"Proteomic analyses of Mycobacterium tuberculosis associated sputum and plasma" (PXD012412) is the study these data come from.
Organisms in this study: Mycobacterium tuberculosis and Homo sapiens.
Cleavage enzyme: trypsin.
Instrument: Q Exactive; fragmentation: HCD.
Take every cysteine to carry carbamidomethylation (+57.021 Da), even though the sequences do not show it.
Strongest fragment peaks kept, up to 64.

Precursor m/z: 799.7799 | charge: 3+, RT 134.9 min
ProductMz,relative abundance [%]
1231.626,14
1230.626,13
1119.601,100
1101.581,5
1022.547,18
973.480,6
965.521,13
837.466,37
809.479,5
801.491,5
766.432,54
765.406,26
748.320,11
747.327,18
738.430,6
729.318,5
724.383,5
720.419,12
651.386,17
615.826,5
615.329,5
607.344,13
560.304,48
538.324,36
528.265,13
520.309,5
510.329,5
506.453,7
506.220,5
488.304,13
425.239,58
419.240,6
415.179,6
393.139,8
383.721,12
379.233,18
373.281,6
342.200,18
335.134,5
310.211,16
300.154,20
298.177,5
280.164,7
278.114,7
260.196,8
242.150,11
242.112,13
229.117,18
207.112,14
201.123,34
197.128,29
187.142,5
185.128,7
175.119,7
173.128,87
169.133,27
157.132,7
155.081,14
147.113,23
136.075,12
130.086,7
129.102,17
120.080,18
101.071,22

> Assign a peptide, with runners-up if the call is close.
* SLPVLDLIDAIQPGSINYDLLK 99%

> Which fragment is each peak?
ion	m/z
y10	1119.60
a2	173.13
PVLD internal	425.24
y10^2	560.30
PVLDL internal	538.32
b2	201.12
PV internal	197.13
PV-CO internal	169.13
y6	765.41
y1	147.11
immonium Q	101.07
IDA internal	300.15
LDL internal	342.20
y9	1022.55
LD internal	229.12
b4-H2O	379.23
y1-H2O	129.10
LPV internal	310.21
y11-NH3 iso1	1231.63
PG internal	155.08
y8	965.52
y11-NH3	1230.63
PGS internal	242.11
y4	488.30
b6-H2O	607.34
b7-H2O	720.42
immonium Y	136.08
IQ internal	242.15
y2	260.20
NYD internal	393.14
AI-CO internal	157.13
AI internal	185.13
NY internal	278.11
b3-H2O	280.16
y1-NH3	130.09
b7	738.43
y3	373.28
b5	510.33
y11-NH3^2	615.83
y11-H2O^2	615.33
y10-H2O	1101.58
b3	298.18
INYD internal	506.22
y3^2	187.14

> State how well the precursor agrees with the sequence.
By calculation the m/z is 799.7807, which means an error of -1.0 ppm.

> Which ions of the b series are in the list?
b2, b3, b5 and b7.